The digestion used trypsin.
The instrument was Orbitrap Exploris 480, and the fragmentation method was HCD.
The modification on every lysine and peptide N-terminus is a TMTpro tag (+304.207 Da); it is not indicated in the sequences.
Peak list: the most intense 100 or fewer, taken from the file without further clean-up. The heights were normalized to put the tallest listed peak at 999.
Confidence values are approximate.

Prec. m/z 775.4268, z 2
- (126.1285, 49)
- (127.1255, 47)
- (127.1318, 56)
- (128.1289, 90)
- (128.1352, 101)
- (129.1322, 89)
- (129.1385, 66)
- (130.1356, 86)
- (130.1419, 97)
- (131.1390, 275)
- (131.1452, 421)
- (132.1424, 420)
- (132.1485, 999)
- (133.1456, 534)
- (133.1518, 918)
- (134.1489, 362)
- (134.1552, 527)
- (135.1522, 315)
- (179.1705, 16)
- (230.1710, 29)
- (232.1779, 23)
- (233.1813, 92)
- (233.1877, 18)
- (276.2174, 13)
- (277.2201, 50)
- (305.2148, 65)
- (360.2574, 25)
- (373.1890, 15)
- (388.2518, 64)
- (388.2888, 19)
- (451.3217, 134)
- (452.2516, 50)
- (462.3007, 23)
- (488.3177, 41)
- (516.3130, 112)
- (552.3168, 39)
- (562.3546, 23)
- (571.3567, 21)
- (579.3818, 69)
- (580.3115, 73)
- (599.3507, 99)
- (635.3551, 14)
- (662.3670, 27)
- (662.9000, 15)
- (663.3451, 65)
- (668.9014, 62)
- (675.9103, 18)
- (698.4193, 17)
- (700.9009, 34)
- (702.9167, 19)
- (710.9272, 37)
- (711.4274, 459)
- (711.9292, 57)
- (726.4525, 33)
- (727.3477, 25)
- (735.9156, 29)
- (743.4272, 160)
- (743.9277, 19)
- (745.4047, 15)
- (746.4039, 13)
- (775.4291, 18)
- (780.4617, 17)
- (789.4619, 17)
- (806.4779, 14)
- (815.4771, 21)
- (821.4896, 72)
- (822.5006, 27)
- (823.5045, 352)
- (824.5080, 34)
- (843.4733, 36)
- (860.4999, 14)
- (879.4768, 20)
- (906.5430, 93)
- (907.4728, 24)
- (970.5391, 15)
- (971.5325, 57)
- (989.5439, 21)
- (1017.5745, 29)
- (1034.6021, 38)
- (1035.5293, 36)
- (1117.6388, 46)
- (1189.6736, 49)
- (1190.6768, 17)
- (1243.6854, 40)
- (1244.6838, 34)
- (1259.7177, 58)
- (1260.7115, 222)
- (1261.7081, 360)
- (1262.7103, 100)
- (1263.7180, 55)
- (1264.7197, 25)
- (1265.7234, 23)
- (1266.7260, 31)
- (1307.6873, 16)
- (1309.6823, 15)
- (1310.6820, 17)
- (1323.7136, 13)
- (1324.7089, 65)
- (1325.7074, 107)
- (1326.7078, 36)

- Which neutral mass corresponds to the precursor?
  1548.839 Da, from (m/z − 1.00728) × 2.

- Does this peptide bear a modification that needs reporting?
  Yes, the peptide bears oxidation on M1 and oxidation on M3.

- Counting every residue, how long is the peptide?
  7 amino acid residues.

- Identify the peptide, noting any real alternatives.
  M(ox)QM(ox)PFQK
Match confidence: 99%
Could also be: -

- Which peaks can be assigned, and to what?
  reporter = 126.1285 | reporter = 127.1255 | reporter = 127.1318 | reporter = 128.1289 | reporter = 128.1352 | reporter = 129.1322 | reporter = 129.1385 | reporter = 130.1356 | reporter = 130.1419 | reporter = 131.1390 | reporter = 131.1452 | reporter = 132.1424 | reporter = 132.1485 | reporter = 133.1456 | reporter = 133.1518 | reporter = 134.1489 | reporter = 134.1552 | reporter = 135.1522 | intact tag = 305.2148 | y1 = 451.3217 | b1 = 452.2516 | b2-CH4SO = 516.3130 | a2 = 552.3168 | y2-NH3 = 562.3546 | y2 = 579.3818 | b2 = 580.3115 | b3-CH4SO = 663.3451 | y3 = 726.4525 | b3 = 727.3477 | precursor-CH4SO(2+) = 743.4272 | precursor-CH4SO(2+) iso1 = 743.9277 | precursor(2+) = 775.4291 | y4-NH3 = 806.4779 | y4 = 823.5045 | y4 iso1 = 824.5080 | y5-CH4SO = 906.5430 | b5-CH4SO = 907.4728 | y5 = 970.5391 | y6-CH4SO = 1034.6021 | b6-CH4SO = 1035.5293

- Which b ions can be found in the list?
  b1, b2 and b3.